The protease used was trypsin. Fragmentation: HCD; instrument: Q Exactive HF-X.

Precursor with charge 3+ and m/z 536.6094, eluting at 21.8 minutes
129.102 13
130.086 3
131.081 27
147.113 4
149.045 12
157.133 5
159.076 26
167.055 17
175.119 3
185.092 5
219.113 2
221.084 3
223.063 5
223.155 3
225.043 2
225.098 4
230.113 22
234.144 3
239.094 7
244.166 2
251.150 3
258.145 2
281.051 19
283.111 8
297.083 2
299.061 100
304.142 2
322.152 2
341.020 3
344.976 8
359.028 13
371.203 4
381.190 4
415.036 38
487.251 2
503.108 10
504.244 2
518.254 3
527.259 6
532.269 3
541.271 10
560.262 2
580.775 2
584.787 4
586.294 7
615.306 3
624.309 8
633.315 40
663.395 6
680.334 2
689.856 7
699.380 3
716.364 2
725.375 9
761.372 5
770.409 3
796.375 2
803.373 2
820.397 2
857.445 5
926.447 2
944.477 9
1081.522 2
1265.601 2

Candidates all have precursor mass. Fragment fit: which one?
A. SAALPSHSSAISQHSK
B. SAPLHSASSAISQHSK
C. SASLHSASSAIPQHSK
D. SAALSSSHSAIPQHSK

Answer: A, SAALPSHSSAISQHSK. Counting the matched b and y ions gives 15 for A, 10 for B, 5 for C and 9 for D.

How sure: 99%
Matched peaks: y1-H2O (129.10), y1-NH3 (130.09), a2 (131.08), y1 (147.11), b2 (159.08), b3 (230.11), y2 (234.14), PSH-H2O internal (304.14), PSH internal (322.15), y3 (371.20), y10-H2O(2+) (532.27), y10(2+) (541.27), y11(2+) (584.79), y5 (586.29), y12-H2O(2+) (624.31), y12(2+) (633.32), y13(2+) (689.86), y6 (699.38), y14-H2O(2+) (716.36), y14(2+) (725.38), y7 (770.41), b9-H2O (820.40), y8 (857.45), y9 (944.48)